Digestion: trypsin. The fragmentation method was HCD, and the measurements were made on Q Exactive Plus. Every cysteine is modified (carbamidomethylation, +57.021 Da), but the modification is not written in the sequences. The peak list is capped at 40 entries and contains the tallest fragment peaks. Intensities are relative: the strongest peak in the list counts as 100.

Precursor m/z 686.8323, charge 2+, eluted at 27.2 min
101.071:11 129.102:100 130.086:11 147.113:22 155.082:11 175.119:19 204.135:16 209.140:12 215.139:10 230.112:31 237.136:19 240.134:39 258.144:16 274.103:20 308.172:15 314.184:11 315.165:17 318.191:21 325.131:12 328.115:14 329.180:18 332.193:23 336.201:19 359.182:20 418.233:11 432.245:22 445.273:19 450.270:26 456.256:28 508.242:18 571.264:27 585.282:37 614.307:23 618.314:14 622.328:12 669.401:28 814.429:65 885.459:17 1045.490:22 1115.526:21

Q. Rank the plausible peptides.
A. EKDDAPVADGVEK
Confidence: 99%

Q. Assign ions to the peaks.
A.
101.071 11 ?
129.102 100 y1-H2O
130.086 11 y1-NH3
147.113 22 y1
155.082 11 ?
175.119 19 ?
204.135 16 ?
209.140 12 ?
215.139 10 ?
230.112 31 ?
237.136 19 ?
240.134 39 b2-H2O
258.144 16 b2
274.103 20 ?
308.172 15 ?
314.184 11 ?
315.165 17 ?
318.191 21 ?
325.131 12 ?
328.115 14 ?
329.180 18 ?
332.193 23 ?
336.201 19 ?
359.182 20 ?
418.233 11 ?
432.245 22 y4
445.273 19 ?
450.270 26 ?
456.256 28 ?
508.242 18 ?
571.264 27 ?
585.282 37 ?
614.307 23 ?
618.314 14 y6
622.328 12 ?
669.401 28 ?
814.429 65 y8
885.459 17 y9
1045.490 22 ?
1115.526 21 y11